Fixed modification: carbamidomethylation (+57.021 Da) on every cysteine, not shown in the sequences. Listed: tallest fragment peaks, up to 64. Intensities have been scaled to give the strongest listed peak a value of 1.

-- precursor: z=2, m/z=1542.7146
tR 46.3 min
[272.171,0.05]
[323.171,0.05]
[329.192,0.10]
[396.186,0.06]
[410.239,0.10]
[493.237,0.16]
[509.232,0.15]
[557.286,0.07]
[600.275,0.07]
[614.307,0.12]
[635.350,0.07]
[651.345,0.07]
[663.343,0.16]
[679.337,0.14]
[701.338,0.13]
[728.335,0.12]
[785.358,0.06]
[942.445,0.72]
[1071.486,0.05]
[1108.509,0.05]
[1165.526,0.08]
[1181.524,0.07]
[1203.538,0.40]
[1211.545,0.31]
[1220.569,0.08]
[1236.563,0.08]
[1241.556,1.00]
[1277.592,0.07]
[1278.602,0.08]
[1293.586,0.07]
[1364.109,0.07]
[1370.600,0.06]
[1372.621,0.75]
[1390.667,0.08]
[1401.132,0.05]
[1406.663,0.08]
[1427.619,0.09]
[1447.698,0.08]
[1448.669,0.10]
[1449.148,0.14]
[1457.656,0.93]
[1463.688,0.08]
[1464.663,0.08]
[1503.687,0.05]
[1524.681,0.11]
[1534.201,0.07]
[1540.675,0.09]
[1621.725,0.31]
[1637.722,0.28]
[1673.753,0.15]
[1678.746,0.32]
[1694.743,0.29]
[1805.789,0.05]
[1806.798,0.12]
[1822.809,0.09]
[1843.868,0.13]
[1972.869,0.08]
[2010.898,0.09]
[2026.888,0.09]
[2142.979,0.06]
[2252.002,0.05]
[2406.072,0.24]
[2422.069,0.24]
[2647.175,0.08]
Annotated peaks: y_2 (272.171), y_3 (329.192), y_5 (557.286), y_6 (614.307), y_7 (701.338), y_10 (942.445), y_11 (1071.486), y_13 (1241.556), y_14 (1370.600), y_15 (1427.619), y_16 (1524.681), y_17 (1621.725), y_18 (1678.746), y_19 (1806.798), y_21 (2010.898), y_25 (2406.072), y_25^2 (1203.538), y_28 (2647.175), y_29^2 (1372.621), y_30^2 (1401.132), y_31^2 (1457.656), b_8 (679.337), b_14 (1278.602), b_15 (1406.663), b_16 (1463.688), b_20 (1843.868), b_23 (2142.979), y_29-NH3^2 (1364.109), y_31-NH3^2 (1449.148), b_4-H2O (323.171), a_8 (651.345), prec-NH3^2 (1534.201), int P(ox)GPQ (396.186), int P(ox)GPP(ox)GA (509.232), int P(ox)GPQGF (600.275)
Matches:
#1 GLP(ox)GPP(ox)GAP(ox)GPQGFQGPPGEP(ox)GEP(ox)GASGPMGPR 35%
#2 GLP(ox)GPPGAP(ox)GPQGFQGPP(ox)GEP(ox)GEP(ox)GASGPMGPR 15%
#3 GLP(ox)GPP(ox)GAPGP(ox)QGFQGPPGEP(ox)GEP(ox)GASGPMGPR 15%
#4 GLP(ox)GPPGAP(ox)GP(ox)QGFQGPPGEP(ox)GEP(ox)GASGPMGPR 5%
These differ only in where the modification sits.

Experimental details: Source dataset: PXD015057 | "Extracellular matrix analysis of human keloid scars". In terms of species, the sample is from Homo sapiens. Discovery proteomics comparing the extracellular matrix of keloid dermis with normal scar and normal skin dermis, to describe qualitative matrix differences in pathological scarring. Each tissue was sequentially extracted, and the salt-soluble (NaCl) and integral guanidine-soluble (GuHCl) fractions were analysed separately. The sample: material: dermis (de-epithelialized skin); extract: 4 M guanidine hydrochloride (integral ECM fraction). Protein digestion was performed with trypsin. What were the spectra measured on? Q Exactive.